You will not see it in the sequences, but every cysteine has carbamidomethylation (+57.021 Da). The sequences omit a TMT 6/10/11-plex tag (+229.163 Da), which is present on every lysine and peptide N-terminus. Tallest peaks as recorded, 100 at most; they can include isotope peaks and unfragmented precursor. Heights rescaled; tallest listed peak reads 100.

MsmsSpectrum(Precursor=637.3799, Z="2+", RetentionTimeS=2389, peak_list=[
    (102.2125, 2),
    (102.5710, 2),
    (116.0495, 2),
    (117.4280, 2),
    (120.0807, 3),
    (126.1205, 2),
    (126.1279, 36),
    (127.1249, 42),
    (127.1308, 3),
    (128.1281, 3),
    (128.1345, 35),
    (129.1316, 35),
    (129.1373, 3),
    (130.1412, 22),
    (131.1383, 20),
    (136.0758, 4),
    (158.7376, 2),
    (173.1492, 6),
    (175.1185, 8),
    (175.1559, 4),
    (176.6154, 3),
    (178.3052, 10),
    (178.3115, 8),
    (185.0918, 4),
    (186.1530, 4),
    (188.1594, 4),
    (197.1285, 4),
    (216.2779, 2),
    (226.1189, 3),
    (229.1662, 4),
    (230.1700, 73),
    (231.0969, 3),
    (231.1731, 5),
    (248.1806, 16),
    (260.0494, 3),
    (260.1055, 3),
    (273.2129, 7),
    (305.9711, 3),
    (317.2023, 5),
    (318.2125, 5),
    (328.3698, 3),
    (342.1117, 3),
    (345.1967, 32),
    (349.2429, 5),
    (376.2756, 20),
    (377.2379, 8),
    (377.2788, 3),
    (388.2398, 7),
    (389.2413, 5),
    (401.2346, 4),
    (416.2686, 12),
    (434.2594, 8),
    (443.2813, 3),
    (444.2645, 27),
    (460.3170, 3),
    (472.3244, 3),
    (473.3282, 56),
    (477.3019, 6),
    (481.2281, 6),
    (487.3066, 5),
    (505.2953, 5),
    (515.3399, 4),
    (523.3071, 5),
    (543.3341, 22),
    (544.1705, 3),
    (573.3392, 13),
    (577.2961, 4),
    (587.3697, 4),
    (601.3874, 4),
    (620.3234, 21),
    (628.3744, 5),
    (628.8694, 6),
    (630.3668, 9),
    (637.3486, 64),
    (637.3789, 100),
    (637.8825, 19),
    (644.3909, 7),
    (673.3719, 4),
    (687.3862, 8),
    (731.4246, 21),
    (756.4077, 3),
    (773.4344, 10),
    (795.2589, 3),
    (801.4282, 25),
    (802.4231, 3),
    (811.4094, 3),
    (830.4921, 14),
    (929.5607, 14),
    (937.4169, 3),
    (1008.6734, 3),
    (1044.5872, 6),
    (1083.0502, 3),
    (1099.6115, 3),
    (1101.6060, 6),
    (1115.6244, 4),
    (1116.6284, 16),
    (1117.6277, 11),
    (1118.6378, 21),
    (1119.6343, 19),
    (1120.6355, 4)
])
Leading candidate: DVVSGNPK (very high)
Mods: only the fixed ones; Matched intensity: 62%; Bonds covered: 7 of 7; Measured neutral mass: 1272.745 Da; Peptide ends: one end was not made by the enzyme; Stretches of unproven order: none
Identified fragments: reporter ion = 126.1205; reporter ion = 126.1279; reporter ion = 127.1249; reporter ion = 127.1308; reporter ion = 128.1281; reporter ion = 128.1345; reporter ion = 129.1316; reporter ion = 129.1373; reporter ion = 130.1412; reporter ion = 131.1383; tag ion = 230.1700; tag ion+i = 231.1731; a1 = 317.2023; b1 = 345.1967; y1 = 376.2756; y1+i = 377.2788; a2 = 416.2686; b2 = 444.2645; y2 = 473.3282; a3 = 515.3399; b3 = 543.3341; y3 = 587.3697; parent-18^2 = 628.3744; parent-17^2 = 628.8694; b4 = 630.3668; parent^2 = 637.3789; parent^2+i = 637.8825; y4 = 644.3909; b5 = 687.3862; y5 = 731.4246; a6 = 773.4344; b6 = 801.4282; y6 = 830.4921; y7 = 929.5607

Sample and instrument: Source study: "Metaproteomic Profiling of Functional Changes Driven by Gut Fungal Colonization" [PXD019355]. The sample was sourced from Mus musculus. Recorded for this sample: material: jejunal tissue. Protease for the digest: trypsin. Mass spectrometer: Orbitrap Fusion Lumos. Fragmentation method: HCD.